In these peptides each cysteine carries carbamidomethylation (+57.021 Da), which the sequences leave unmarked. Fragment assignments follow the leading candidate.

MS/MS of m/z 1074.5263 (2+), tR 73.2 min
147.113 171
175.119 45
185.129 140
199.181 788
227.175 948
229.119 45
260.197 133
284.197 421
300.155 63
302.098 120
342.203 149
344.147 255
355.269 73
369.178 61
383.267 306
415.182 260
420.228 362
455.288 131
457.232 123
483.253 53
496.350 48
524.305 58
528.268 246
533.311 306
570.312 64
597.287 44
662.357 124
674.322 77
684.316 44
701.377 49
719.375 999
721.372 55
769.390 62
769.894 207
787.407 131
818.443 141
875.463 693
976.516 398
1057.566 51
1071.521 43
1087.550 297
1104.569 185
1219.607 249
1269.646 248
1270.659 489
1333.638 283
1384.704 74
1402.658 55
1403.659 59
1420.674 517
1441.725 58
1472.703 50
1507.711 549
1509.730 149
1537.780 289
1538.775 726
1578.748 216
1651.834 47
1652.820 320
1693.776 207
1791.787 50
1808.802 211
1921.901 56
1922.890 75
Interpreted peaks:
147.11	y1
199.18	a2
227.18	b2
229.12	int LD
260.20	y2
300.16	int GEL
302.10	int DDA
342.20	int LLD
344.15	int LDD
415.18	int LDDA
420.23	y3
455.29	b4
457.23	int LLDD
533.31	y4
570.31	b5
662.36	y5
701.38	y6-H2O
719.38	y6
818.44	y7
875.46	y8
976.52	y9
1087.55	y10-NH3
1104.57	y10
1219.61	y11
1333.64	y12
1402.66	y13-H2O
1403.66	y13-NH3
1420.67	y13
1507.71	y14
1578.75	y15
1693.78	y16
1791.79	y17-NH3
1808.80	y17
1921.90	y18
1922.89	y18 iso1
Rank 1: ILLDDASSNDQTGVGELCIK - confident
Elemental formula: C89H150N24O35S
Monoisotopic mass: 2147.0416 Da
Backbone bonds with an ion: 18 of 19
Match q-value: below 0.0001
Organism: Solanum lycopersicum
Measured neutral mass: 2147.038 Da
Stretches of unproven order: none

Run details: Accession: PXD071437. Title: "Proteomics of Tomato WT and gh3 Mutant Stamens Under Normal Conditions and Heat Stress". Sample organism: Solanum lycopersicum. Sample details: strain: Micro-Tom; material: stamens from 10 mm floral buds. Protease for the digest: trypsin. Data acquired on Q Exactive.